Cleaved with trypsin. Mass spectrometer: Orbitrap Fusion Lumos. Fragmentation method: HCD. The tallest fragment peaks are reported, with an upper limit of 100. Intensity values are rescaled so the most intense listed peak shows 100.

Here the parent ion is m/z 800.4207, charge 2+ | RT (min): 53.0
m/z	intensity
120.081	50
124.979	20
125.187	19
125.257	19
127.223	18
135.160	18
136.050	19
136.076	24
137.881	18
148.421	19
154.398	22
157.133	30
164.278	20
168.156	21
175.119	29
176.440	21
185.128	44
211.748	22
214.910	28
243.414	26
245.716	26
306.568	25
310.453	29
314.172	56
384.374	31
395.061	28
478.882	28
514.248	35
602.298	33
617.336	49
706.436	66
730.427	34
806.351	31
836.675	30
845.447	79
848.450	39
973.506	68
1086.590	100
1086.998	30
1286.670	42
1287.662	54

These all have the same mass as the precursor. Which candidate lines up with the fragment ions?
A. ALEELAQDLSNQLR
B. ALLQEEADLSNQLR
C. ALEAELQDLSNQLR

C. b and y ions with a match: 8 for A, 5 for B and 10 for C.

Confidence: 99%
Peaks accounted for:
- 175.119: y1
- 617.336: y5
- 730.427: y6
- 845.447: y7
- 973.506: y8
- 1086.590: y9
- 1286.670: y11
- 185.128: b2
- 314.172: b3
- 514.248: b5
- 157.133: a2
- 1287.662: y11 M+1